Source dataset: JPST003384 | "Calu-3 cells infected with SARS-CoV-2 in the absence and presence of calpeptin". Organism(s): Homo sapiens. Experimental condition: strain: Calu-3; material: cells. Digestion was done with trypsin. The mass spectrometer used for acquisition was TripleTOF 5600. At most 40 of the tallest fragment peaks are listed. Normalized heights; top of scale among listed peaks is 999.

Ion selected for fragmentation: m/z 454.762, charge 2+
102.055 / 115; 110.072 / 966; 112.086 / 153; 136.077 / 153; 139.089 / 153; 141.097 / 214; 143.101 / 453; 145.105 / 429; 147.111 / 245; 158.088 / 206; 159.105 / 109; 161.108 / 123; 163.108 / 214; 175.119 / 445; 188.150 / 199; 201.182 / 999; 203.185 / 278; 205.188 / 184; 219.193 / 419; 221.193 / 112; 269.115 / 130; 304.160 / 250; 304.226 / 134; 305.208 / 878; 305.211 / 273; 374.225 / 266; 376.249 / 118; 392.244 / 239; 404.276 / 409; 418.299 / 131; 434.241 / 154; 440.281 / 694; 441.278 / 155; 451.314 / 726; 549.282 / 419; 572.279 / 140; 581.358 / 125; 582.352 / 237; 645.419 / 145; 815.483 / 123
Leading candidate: (+304.21)-VMGAGGL (low, 60%)
Measured neutral mass: 907.509 Da
Peak identities:
mz,ion
404.276,b1
305.211,whole tag